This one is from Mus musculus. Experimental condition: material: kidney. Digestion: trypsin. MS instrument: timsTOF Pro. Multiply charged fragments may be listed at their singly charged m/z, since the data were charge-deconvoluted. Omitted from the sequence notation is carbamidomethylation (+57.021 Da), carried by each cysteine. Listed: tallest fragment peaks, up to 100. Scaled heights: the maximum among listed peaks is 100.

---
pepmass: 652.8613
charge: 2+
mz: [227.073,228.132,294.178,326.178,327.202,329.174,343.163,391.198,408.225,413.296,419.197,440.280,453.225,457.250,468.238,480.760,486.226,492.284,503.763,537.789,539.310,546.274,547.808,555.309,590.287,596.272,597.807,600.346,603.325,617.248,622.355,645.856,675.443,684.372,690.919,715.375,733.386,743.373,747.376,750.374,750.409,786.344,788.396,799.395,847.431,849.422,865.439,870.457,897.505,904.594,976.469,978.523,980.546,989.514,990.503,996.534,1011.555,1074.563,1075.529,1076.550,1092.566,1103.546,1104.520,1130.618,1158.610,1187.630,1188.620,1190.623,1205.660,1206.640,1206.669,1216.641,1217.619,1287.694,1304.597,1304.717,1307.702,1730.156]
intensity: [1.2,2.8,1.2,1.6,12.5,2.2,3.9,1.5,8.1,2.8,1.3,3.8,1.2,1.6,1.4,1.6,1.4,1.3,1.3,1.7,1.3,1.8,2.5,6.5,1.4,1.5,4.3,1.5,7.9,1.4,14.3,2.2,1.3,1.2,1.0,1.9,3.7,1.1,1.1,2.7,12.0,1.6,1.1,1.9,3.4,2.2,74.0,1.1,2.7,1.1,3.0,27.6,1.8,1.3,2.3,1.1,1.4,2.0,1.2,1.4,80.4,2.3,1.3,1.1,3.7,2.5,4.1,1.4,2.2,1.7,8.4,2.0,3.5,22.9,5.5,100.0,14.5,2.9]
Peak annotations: 294.18 y2 +FK, 408.23 y3 +N, 622.36 y4 +K[+86.0368], 750.41 y5 +Q, 865.44 y6 +D, 978.52 y7 +I, 1092.57 y8 +N, 1205.66 y9 +L, 603.33 y9++, 327.20 b3 +VLN, 440.28 b4 +I, 555.31 b5 +D, 897.51 b7 +QK[+86.0368], 1011.56 b8 +N, 1158.61 b9 +F, 391.20 y3-NH3, 733.39 y5-NH3, 847.43 y6-H2O, 480.76 y7-H2O++, 1074.56 y8-H2O, 1075.53 y8-NH3, 537.79 y8-H2O++, 1187.63 y9-H2O, 1188.62 y9-NH3, 1130.62 a9, 1304.72 prec, 228.13 LN internal, 343.16 NID internal
Candidate peptides:
1. VLNIDQK[+86.0368]NFK | 90%
Mods: hydroxyisobutyrylation on K7
Cleavages seen: 9 of 9
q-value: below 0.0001
Organism: Mus musculus